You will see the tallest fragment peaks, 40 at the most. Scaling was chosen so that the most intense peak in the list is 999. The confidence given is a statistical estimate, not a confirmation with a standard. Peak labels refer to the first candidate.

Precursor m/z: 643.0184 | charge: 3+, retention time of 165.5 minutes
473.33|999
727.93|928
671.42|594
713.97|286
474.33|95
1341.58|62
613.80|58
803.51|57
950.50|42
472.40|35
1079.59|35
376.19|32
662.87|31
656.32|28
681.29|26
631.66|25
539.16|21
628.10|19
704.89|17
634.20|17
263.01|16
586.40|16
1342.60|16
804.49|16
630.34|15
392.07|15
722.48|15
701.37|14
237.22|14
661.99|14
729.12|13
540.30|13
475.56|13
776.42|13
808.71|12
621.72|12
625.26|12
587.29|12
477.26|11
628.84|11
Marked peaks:
376.19: y1
473.33: y2
656.32: b4
803.51: b5
950.50: b6
1079.59: b7
613.80: b8++
1341.58: b9
671.42: b9++
727.93: b10++
474.33: y2 isotope
804.49: b5 isotope
1342.60: b9 isotope
First choice: [+229.1629]-LQANFFEM[+15.9949]DIPK[+229.1629]
ID confidence: almost certain
Formula: C83[13C]8H141N17[15N]2O24S; Monoisotopic mass: 1926.0327 Da; Precursor error: +0.4 ppm; Cleavages seen: 8 of 11; Taxon: Homo sapiens; Residues whose order the peaks leave open: L1-N4

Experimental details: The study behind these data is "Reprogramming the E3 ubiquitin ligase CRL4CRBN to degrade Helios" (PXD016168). Sample: Homo sapiens. Sample conditions: run type: fraction series; strain: Jurkat; material: cells; health: T-cell acute lymphoblastic leukemia cell line; time: 4 hours; tmt channels: vehicle (DMSO) x3, ALV1 1 µM, ALV2 1 µM; fraction: 4. The peptides result from digestion with trypsin. Instrument = Orbitrap Fusion Lumos; fragmentation = CID. Low-resolution MS/MS; allow 0.5 m/z on fragment masses.